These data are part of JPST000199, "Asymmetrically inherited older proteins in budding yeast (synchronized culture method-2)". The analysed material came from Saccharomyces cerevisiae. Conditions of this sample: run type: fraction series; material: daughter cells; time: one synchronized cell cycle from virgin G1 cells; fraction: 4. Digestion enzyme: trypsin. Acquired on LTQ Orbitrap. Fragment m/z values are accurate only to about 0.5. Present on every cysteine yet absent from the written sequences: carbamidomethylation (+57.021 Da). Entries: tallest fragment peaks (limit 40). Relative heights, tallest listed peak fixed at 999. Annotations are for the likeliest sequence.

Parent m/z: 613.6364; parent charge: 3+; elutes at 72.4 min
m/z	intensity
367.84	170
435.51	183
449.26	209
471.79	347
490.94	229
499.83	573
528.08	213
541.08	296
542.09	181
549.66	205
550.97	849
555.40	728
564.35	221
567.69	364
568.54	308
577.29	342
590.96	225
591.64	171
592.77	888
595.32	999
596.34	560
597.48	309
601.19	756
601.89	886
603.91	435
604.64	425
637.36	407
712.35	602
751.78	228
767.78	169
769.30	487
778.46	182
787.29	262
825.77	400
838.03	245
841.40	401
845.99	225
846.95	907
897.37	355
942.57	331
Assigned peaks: 712.35 = y(6) | 841.40 = y(7) | 942.57 = y(8) | 471.79 = y(8)^2 | 601.89 = y(10)^2 | 637.36 = b(6) | 367.84 = b(7)^2 | 897.37 = b(8) | 499.83 = b(9)^2 | 564.35 = b(10)^2 | 751.78 = b(13)^2 | 787.29 = b(14)^2 | 490.94 = b(9)-H2O^2 | 449.26 = b(8)^2 or y(4)-NH3 | 778.46 = y(13)^2 or b(14)-H2O^2
Proposed peptide: AVIHDTPYTEDMEALK[Label:13C(6)]
Confidence: confident
Formula: C74[13C]6H125N19O28S
Monoisotopic mass: 1837.8863 Da
Precursor error: +0.6 ppm
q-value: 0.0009
From protein: Protein SSD1 (SSD1, P24276)
Protein positions: 1012-1027
Protein's organism: Saccharomyces cerevisiae